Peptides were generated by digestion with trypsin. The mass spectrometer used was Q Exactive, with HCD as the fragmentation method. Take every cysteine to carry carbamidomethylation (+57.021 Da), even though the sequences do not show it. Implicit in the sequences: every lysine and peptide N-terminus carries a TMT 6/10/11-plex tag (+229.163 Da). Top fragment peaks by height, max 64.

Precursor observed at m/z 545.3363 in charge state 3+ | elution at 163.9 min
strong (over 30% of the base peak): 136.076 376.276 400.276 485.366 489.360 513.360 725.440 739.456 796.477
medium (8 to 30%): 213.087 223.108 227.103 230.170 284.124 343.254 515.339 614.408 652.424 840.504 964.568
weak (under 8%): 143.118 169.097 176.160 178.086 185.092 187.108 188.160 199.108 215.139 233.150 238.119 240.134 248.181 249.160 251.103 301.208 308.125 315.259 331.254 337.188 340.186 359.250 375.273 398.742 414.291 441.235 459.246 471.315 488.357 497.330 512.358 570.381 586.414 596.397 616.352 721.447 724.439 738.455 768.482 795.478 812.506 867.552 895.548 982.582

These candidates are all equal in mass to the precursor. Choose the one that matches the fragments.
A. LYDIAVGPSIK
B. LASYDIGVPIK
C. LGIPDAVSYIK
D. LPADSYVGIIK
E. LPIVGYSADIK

C
b and y ions matched in the spectrum: 3 for A, 5 for B, 11 for C, 3 for D and 3 for E.

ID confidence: almost certain, 99%
Peak assignments: 136.08 = Imm-Y, 169.10 = internal VS-H2O, 185.09 = internal PD-CO, 187.11 = internal VS, 213.09 = internal PD, 223.11 = internal SY-CO, 230.17 = whole tag, 251.10 = internal SY, 284.12 = internal PDA, 315.26 = a1, 343.25 = b1, 359.25 = y1-NH3, 376.28 = y1, 400.28 = b2, 485.37 = a3, 489.36 = y2, 513.36 = b3, 652.42 = y3, 721.45 = y4-H2O, 725.44 = b5, 739.46 = y4, 768.48 = a6, 796.48 = b6, 867.55 = a7, 895.55 = b7, 964.57 = b8-H2O, 982.58 = b8